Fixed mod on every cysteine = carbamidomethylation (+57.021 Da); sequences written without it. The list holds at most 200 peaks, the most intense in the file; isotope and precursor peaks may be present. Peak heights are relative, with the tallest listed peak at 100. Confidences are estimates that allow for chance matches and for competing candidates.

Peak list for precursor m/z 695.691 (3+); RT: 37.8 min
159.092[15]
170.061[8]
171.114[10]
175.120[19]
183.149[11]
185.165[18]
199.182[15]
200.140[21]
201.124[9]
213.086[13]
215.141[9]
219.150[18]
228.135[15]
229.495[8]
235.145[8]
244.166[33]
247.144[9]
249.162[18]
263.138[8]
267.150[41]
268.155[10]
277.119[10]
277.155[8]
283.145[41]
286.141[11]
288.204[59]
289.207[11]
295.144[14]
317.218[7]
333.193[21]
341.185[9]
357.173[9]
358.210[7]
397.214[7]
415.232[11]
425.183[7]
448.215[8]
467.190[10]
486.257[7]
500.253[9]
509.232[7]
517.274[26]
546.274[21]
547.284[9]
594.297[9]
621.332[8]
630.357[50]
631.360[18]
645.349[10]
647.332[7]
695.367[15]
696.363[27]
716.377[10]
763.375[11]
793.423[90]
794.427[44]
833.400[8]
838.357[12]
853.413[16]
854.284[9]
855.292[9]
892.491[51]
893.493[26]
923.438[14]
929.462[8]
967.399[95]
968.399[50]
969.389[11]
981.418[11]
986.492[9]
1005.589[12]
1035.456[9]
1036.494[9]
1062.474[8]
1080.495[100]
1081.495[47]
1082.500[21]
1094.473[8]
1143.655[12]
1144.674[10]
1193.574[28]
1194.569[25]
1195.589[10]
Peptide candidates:
1. VIEDHDEEILVYLNDIR | near certain
Mods: none
Calculated monoisotopic mass: 2084.0426 Da
Bond coverage: 10 of 16
Measured neutral mass: 2084.051 Da
Order not fixed by the main ion series: V1-H5, D6-E7, N14-D15
Assignments: y1+ 175.120, a2+ 185.165, internal LN-CO 200.140, internal LN 228.135, internal VY-CO 235.145, internal YL-CO 249.162, internal VY 263.138, internal YL 277.155, y2+ 288.204, y2+ 13C 289.207, y6++ 397.214, y4-NH3+ 500.253, y4+ 517.274, b5+ 594.297, y5+ 630.357, y5+ 13C 631.360, y6+ 793.423, y6+ 13C 794.427, b14-NH3++ 833.400, b7+ 838.357, y7+ 892.491, y7+ 13C 893.493, b8+ 967.399, b8+ 13C 968.399, y8+ 1005.589, b9-H2O+ 1062.474, b9+ 1080.495, b9+ 13C 1081.495, b9+ 13C2 1082.500, b10+ 1193.574, b10+ 13C 1194.569

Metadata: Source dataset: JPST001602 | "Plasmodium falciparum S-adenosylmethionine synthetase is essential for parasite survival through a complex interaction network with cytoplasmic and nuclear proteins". Sample conditions: organism: Plasmodium falciparum; strain: NF54; extract: streptavidin pull-down of biotinylated proteins; method: nanoLC-MS/MS Orbitrap Exploris 480 DDA positive mode. Proteins were digested with trypsin. Method used for fragmentation: HCD.